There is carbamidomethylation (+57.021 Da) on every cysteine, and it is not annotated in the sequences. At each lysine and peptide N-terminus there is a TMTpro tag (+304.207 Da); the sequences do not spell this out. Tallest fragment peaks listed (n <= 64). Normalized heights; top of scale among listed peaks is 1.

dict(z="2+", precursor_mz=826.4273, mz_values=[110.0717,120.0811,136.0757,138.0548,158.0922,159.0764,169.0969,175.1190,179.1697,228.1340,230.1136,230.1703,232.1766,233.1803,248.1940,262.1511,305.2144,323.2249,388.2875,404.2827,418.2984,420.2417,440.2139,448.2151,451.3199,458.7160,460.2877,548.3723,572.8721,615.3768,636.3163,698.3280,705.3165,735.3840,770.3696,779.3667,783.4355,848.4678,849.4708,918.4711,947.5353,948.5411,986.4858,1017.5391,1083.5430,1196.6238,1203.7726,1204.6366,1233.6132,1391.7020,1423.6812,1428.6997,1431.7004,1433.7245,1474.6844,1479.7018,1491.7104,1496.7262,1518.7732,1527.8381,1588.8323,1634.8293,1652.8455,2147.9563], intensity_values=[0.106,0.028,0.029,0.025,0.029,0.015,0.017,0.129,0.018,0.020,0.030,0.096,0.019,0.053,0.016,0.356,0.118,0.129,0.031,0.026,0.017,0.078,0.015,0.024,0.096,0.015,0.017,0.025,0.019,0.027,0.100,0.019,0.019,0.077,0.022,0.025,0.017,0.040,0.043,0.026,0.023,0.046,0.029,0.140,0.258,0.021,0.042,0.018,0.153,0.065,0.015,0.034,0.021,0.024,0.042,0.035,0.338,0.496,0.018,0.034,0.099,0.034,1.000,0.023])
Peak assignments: 158.0922 = y1-NH3 | 175.1190 = y1 | 262.1511 = y2 | 305.2144 = tag ion | 420.2417 = b1 | 448.2151 = y4 | 636.3163 = b3 | 705.3165 = y6 | 735.3840 = b4 | 848.4678 = b5 | 849.4708 = b5 M+1 | 947.5353 = b6 | 1204.6366 = b8
Ranked matches:
1. DTDVLVQEADSR: 99%
PTMs: only the fixed ones; Formula: C62[13C]7H115N17[15N]2O27; Precursor error: +0.9 ppm; Share of listed intensity explained: 21%; Bonds covered: 8 of 11; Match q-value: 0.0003; Observed mass: 1650.840 Da; Order not shown by the fragments: T2-D3, Q7-E8, A9-D10

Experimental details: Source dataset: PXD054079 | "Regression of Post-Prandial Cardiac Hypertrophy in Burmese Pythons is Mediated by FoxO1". This one is from Python bivittatus. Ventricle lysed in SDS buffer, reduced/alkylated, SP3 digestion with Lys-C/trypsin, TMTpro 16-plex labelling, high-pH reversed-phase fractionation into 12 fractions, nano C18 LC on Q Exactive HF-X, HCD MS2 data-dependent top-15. Sample details: material: heart ventricle tissue; mixed: pooled feeding timepoints (TMT multiplex). Digest: trypsin. These spectra were measured on Q Exactive HF-X. Where isotope peaks gave a fragment's charge, it was converted to its singly charged m/z.